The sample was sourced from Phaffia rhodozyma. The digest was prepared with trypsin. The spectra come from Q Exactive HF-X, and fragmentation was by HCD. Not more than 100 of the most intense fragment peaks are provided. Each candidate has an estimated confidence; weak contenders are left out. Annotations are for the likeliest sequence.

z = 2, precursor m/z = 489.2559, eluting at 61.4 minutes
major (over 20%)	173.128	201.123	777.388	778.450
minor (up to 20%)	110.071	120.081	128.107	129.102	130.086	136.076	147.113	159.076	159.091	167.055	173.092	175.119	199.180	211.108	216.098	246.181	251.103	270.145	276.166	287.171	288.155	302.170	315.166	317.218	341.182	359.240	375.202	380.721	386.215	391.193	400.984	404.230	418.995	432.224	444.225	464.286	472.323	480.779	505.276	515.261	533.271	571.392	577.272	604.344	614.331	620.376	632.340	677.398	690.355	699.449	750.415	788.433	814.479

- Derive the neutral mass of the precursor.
  976.497 Da, obtained as 2 × (m/z − 1.00728).

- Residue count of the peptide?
  It contains 8 residues.

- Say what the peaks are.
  {"175.12": "y1+", "276.17": "y2+", "391.19": "y3+", "577.27": "y4+", "690.36": "y5+", "777.39": "y6+", "201.12": "b2+", "288.16": "b3+", "270.15": "b3-H2O+", "173.13": "a2+", "159.09": "imm(W)"}

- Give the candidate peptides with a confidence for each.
  TVSLWDTR
Assignment confidence: 99%

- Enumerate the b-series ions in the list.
  b2 and b3.

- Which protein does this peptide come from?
  Ribosome biogenesis protein YTM1 (YTM1, A0A0F7SKC8), residues 385 to 392.